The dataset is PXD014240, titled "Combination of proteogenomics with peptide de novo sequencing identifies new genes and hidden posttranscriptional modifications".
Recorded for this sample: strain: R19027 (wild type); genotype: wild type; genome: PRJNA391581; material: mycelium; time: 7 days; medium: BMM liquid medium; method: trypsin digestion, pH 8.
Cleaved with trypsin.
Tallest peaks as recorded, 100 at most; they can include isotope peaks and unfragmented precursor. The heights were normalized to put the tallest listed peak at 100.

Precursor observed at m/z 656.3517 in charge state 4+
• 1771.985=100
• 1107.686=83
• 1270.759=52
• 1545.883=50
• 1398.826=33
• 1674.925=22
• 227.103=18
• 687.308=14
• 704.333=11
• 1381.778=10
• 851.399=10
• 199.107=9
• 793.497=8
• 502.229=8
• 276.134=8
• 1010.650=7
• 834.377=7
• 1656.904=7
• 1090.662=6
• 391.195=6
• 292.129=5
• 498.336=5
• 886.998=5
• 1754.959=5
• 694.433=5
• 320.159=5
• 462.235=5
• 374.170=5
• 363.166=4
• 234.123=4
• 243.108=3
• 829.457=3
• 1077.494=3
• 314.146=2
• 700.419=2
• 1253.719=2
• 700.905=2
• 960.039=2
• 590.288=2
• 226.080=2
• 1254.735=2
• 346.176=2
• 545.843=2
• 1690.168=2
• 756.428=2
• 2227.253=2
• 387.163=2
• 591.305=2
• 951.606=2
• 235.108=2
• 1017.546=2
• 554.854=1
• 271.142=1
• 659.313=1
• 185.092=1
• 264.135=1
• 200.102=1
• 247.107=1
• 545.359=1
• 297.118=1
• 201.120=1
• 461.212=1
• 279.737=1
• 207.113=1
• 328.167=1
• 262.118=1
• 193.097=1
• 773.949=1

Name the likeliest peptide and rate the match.
VGYAAQNFPEFQYPSIVGRPILR - confident

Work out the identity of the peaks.
internal PS 185.092, internal PE-CO 199.107, internal AQ 200.102, internal YA-CO 207.113, internal PE 227.103, internal NF-CO 234.123, internal YA 235.108, internal QN 243.108, internal NF 262.118, internal QY-CO 264.135, internal FQ 276.134, internal QY 292.129, internal AQN 314.146, b3 320.159, internal GYAA 363.166, internal FPE 374.170, b4 391.195, internal AQNF 461.212, b5 462.235, y4 498.336, internal PEFQ 502.229, y10-NH3++ 545.843, b6 590.288, b7-NH3 687.308, y6-NH3 694.433, b7 704.333, y7-NH3 793.497, y14-NH3++ 829.457, b8-NH3 834.377, b8 851.399, y16++ 960.039, y9 1010.650, b10 1077.494, y10-NH3 1090.662, y10 1107.686, y11-NH3 1253.719, y11 1270.759, y12-NH3 1381.778, y12 1398.826, y13 1545.883, y14-H2O 1656.904, y14 1674.925, y15-NH3 1754.959, y15 1771.985

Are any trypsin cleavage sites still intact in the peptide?
None.

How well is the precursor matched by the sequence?
Since the calculated m/z is 656.3511, the error works out to +0.9 ppm.

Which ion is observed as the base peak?
Identity of m/z 1771.985: y15 - the last 15 residues (PEFQYPSIVGRPILR), charge 1+.

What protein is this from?
Actin-related protein 2 (SMACR_06923, A0A8S8ZVW7), residues 19 to 41.